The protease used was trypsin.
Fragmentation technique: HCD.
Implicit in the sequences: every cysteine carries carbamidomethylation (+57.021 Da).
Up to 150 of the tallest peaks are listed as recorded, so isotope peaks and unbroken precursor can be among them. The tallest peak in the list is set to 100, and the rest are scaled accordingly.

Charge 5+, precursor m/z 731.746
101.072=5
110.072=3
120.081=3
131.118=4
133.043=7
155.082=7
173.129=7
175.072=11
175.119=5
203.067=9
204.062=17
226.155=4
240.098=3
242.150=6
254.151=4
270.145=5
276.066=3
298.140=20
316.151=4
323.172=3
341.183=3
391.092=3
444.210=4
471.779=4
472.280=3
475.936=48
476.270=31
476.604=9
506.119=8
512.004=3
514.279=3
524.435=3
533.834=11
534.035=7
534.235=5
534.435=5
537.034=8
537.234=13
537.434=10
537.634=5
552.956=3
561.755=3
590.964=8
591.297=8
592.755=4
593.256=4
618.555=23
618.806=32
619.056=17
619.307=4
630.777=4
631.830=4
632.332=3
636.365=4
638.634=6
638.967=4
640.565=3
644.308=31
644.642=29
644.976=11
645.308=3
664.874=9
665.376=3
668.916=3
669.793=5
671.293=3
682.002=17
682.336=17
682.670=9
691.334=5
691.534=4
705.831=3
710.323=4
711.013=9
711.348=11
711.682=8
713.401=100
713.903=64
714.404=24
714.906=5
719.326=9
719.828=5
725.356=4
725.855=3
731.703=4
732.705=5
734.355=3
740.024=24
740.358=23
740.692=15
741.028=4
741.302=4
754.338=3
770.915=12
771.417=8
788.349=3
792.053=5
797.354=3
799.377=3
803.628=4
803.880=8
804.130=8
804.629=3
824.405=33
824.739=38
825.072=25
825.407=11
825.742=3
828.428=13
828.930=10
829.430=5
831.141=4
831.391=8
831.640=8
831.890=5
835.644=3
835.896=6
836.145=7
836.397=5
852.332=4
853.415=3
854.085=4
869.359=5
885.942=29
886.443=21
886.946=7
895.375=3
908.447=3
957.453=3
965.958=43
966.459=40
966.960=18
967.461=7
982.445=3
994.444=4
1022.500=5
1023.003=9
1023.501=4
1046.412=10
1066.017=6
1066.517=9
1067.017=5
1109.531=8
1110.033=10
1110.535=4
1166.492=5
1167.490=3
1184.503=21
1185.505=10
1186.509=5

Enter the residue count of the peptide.
The peptide is 33 residues long.

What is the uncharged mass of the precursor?
3653.694 Da [(m/z − 1.00728) × 5].

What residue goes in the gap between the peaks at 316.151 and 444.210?
Measured gap 128.059 versus residue mass 128.059: a match to glutamine (Q).

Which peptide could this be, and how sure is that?
DSLQCQDHLSPGVSSLCDDDPGSNKPLSSNLRR [0.99]

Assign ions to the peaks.
713.401 → y_13^2
713.903 → y_13^2 M+1
475.936 → y_13^3
965.958 → y_17^2
966.459 → y_17^2 M+1
824.739 → y_23^3 M+1
824.405 → y_23^3
476.270 → y_13^3 M+1
644.308 → y_17^3
885.942 → y_16^2
644.642 → y_17^3 M+1
825.072 → y_23^3 M+2
740.024 → y_20^3
714.404 → y_13^2 M+2
740.358 → y_20^3 M+1
1184.503 → b_10
886.443 → y_16^2 M+1
298.140 → b_3-H2O
966.960 → y_17^2 M+2
682.336 → y_18^3 M+1
682.002 → y_18^3
740.692 → y_20^3 M+2
828.428 → y_15^2
770.915 → y_14^2
711.348 → y_19^3 M+1
644.976 → y_17^3 M+2
175.072 → a_2
825.407 → y_23^3 M+3
1185.505 → b_10 M+1
1110.033 → y_20^2 M+1
828.930 → y_15^2 M+1
1066.517 → y_19^2 M+1
203.067 → b_2
719.326 → b_13^2
1023.003 → y_18^2 M+1
476.604 → y_13^3 M+2
664.874 → y_12^2
682.670 → y_18^3 M+2
711.013 → y_19^3
711.682 → y_19^3 M+2
771.417 → y_14^2 M+1
506.119 → internal CDDD
591.297 → y_16^3 M+1
590.964 → y_16^3
1109.531 → y_20^2
133.043 → immonium C(cam)
886.946 → y_16^2 M+2
967.461 → y_17^2 M+3
155.082 → internal PG
242.150 → internal LQ
1066.017 → y_19^2
669.793 → b_12^2
1022.500 → y_18^2
714.906 → y_13^2 M+3
829.430 → y_15^2 M+2
719.828 → b_13^2 M+1
1186.509 → b_10 M+2
1166.492 → b_10-H2O
175.119 → y_1
101.072 → immonium Q
1067.017 → y_19^2 M+2
691.334 → y_31^5
792.053 → y_22^3
1110.535 → y_20^2 M+2
254.151 → internal PGV
1023.501 → y_18^2 M+2
471.779 → y_8^2
444.210 → b_4
741.028 → y_20^3 M+3
592.755 → b_10^2
226.155 → internal KP
691.534 → y_31^5 M+1
636.365 → y_11^2
593.256 → b_10^2 M+1
316.151 → b_3
710.323 → b_13-H2O^2
110.072 → immonium H
341.183 → internal SPGV
645.308 → y_17^3 M+3
797.354 → b_15-H2O^2
853.415 → y_24^3
957.453 → y_17-NH3^2
276.066 → internal CD
514.279 → y_14^3
1167.490 → b_10-H2O M+1
472.280 → y_8^2 M+1
665.376 → y_12^2 M+1
391.092 → internal CDD